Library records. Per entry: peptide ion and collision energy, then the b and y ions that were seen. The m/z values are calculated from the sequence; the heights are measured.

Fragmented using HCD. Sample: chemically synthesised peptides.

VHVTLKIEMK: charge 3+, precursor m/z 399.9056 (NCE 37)
147.113; 72 y1
237.135; 100 b2
278.153; 46 y2
336.203; 17 b3
407.196; 14 y3
437.251; 9 b4
520.280; 18 y4
648.375; 11 y5
761.459; 3 y6
862.507; 4 y7

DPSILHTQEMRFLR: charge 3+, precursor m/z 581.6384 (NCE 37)
175.119; 35 y1
213.087; 20 b2
288.203; 4 y2
300.119; 34 b3
361.710; 19 y5++
413.203; 3 b4
426.231; 1 y6++
435.271; 6 y3
490.261; 8 y7++
526.287; 2 b5
540.785; 41 y8++
609.314; 85 y9++
663.346; 3 b6
665.856; 100 y10++
722.398; 42 y11++
722.413; 42 y5
765.914; 70 y12++
814.440; 3 y13++
851.456; 2 y6
979.514; 2 y7
1080.562; 4 y8

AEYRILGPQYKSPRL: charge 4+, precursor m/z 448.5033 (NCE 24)
132.102; 1 y1
201.087; 8 b2
236.648; 1 y4++
260.629; 2 b4++
300.695; 1 y5++
317.171; 1 b5++
330.191; 1 y8+++
349.198; 1 y9+++
373.713; 1 b6++
382.227; 1 y6++
385.256; 1 y3
386.893; 1 y10+++
402.224; 1 b7++
446.256; 1 y7++
472.288; 5 y4
476.621; 2 y12+++
494.782; 4 y8++
514.780; 1 b9++
520.251; 3 b4
523.293; 20 y9++
530.975; 100 y13+++
573.990; 42 y14+++
579.835; 6 y10++
600.383; 3 y5
633.336; 4 b5
636.377; 1 y11++
746.420; 1 b6
763.446; 2 y6
803.441; 1 b7
891.505; 1 y7

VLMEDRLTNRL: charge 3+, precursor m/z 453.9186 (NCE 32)
132.102; 13 y1
213.160; 6 b2
386.743; 8 y6++
444.257; 10 y7++
508.778; 11 y8++
574.298; 100 y9++
630.840; 47 y10++

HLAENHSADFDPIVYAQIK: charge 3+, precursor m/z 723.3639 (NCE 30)
147.113; 27 y1
226.119; 20 b4++
251.150; 61 b2
260.197; 18 y2
322.187; 8 b3
351.670; 28 b6++
388.255; 8 y3
395.186; 36 b7++
430.704; 10 b8++
451.230; 7 b4
459.293; 17 y4
466.284; 25 y8++
488.218; 80 b9++
565.273; 17 b5
619.265; 100 b11++
622.356; 41 y5
667.792; 31 b12++
702.332; 19 b6
721.424; 47 y6
724.334; 35 b13++
773.868; 21 b14++
789.364; 12 b7
834.508; 10 y7
859.431; 8 y15++
890.918; 9 b16++
931.561; 83 y8
959.471; 21 y17++
1016.013; 10 y18++
1046.588; 24 y9
1122.496; 9 b10
1193.656; 12 y10
1237.523; 19 b11
1379.721; 15 y12

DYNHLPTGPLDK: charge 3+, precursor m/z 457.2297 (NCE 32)
147.113; 71 y1
236.642; 45 y4++
262.140; 72 y2
265.153; 10 y5++
265.603; 4 b4++
279.098; 10 b2
322.145; 4 b5++
364.203; 24 y7++
375.224; 34 y3
393.140; 4 b3
472.277; 66 y4
489.274; 8 y9++
498.233; 4 b9++
529.298; 100 y5
530.199; 66 b4
546.296; 13 y10++
630.346; 65 y6
643.283; 63 b5
727.398; 94 y7
840.483; 17 y8

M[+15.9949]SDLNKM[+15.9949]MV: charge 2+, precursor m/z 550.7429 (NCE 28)
118.086; 52 y1
235.075; 74 b2
249.127; 65 y2
350.102; 50 b3
396.162; 27 y3
426.683; 73 b7++
524.257; 32 y4
577.229; 25 b5
638.300; 48 y5
705.324; 96 b6
751.384; 36 y6
852.359; 100 b7
866.411; 48 y7
953.443; 25 y8
983.399; 41 b8

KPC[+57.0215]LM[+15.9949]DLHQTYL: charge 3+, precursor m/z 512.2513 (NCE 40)
132.102; 100 y1
226.155; 14 b2
386.186; 6 b3
499.270; 12 b4
506.241; 27 b8++
524.271; 3 y4
570.270; 21 b9++
620.794; 6 b10++
761.332; 17 b6
874.416; 24 b7
1011.475; 11 b8

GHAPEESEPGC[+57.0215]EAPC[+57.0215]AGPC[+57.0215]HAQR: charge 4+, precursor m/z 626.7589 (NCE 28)
175.119; 2 y1
266.125; 3 b3
413.193; 3 y7++
419.172; 4 b8++
556.566; 100 y15+++
577.253; 32 y10++
612.772; 14 y11++
621.263; 10 b6
677.293; 11 y12++
708.295; 7 b7
757.308; 6 y13++
785.819; 13 y14++
825.378; 4 y7
834.345; 38 y15++
837.337; 31 b8
991.412; 3 b10
1153.499; 3 y10

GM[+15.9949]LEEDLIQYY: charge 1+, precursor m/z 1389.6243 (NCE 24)
205.064; 1 b2
318.148; 2 b3
447.191; 5 b4
473.203; 6 y3
576.233; 7 b5
586.287; 3 y4
691.260; 11 b6
699.371; 3 y5
804.344; 59 b7
814.398; 2 y6
917.428; 100 b8
943.441; 2 y7
1045.487; 39 b9
1208.550; 28 b10

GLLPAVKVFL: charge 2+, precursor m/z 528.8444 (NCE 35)
132.102; 9 y1
171.113; 35 b2
279.170; 10 y2
284.197; 21 b3
378.239; 3 y3
381.250; 2 b4
387.250; 100 y7++
443.792; 4 y8++
452.287; 1 b5
506.334; 16 y4
551.355; 2 b6
605.402; 15 y5
676.439; 17 y6
773.492; 42 y7
778.519; 3 b8
886.576; 1 y8
925.587; 1 b9

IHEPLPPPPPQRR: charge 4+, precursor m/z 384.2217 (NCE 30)
175.119; 25 y1
239.126; 6 b4++
251.150; 44 b2
278.669; 7 y4++
283.168; 9 y7+++
315.519; 9 y8+++
327.196; 47 y5++
344.195; 2 b6++
375.722; 93 y6++
380.193; 47 b3
424.248; 100 y7++
472.775; 35 y8++
477.246; 27 b4
556.331; 9 y4
590.330; 33 b5
653.384; 21 y5
750.437; 17 y6
847.490; 3 y7

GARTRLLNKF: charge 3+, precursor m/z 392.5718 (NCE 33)
129.066; 11 b2
166.086; 100 y1
271.662; 32 b5++
285.167; 8 b3
294.181; 11 y2
328.204; 11 b6++
384.746; 19 b7++
441.767; 84 b8++
505.815; 75 b9++